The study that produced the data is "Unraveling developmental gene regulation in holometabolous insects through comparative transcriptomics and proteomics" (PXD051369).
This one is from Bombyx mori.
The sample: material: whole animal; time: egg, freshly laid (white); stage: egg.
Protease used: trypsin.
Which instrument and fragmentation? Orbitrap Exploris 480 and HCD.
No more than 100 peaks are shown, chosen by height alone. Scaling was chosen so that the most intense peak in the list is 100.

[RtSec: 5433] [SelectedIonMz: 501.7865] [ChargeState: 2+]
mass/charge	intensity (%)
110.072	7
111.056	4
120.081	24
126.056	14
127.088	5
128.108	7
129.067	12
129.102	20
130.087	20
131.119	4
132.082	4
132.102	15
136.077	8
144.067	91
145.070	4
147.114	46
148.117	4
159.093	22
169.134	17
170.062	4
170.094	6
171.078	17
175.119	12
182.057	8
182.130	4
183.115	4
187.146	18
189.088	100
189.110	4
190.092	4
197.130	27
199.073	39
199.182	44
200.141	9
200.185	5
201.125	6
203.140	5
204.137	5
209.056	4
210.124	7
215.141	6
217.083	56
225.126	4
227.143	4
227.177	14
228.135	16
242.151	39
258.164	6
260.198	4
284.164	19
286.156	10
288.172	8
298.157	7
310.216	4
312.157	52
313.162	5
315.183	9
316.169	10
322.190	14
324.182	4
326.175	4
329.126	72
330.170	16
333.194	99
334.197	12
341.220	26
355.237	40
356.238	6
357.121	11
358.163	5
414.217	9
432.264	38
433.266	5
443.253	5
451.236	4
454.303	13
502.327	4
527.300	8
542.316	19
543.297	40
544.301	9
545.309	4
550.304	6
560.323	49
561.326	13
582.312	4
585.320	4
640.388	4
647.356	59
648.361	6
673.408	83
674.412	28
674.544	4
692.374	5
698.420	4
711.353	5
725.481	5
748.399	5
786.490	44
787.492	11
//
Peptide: DTLIQVWK [0.99]
PTMs: none
Chemical formula: C47H75N11O13
Calculated mass: 1001.5546 Da
Error: +3.9 ppm
Explained intensity: 67%
Bond coverage: 6 of 7
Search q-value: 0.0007
Protein match: Beta-hexosaminidase (A0A8R2AJL6)
Location: 416-423
Neutral mass: 1001.558 Da
Fragment matches: [(147.114, "y1"), (333.194, "y2"), (432.264, "y3"), (560.323, "y4"), (673.408, "y5"), (786.490, "y6"), (217.083, "b2"), (330.170, "b3"), (443.253, "b4"), (129.102, "y1-H2O"), (130.087, "y1-NH3"), (315.183, "y2-H2O"), (316.169, "y2-NH3"), (542.316, "y4-H2O"), (543.297, "y4-NH3"), (199.073, "b2-H2O"), (312.157, "b3-H2O"), (189.088, "a2"), (187.146, "internal TL-CO"), (197.130, "internal TL-H2O"), (199.182, "internal LI-CO"), (200.141, "internal QV-CO"), (215.141, "internal TL"), (227.177, "internal LI"), (228.135, "internal QV"), (242.151, "internal IQ"), (258.164, "internal VW-CO"), (286.156, "internal VW"), (341.220, "internal IQV"), (355.237, "internal LIQ"), (414.217, "internal QVW"), (454.303, "internal LIQV"), (527.300, "internal IQVW"), (159.093, "imm. W"), (148.117, "y1 13C"), (190.092, "a2 13C"), (200.185, "internal LI-CO 13C"), (313.162, "b3-H2O 13C"), (334.197, "y2 13C"), (356.238, "internal LIQ 13C"), (433.266, "y3 13C"), (544.301, "y4-NH3 13C"), (545.309, "y4-NH3 13C2"), (561.326, "y4 13C"), (674.412, "y5 13C"), (787.492, "y6 13C")]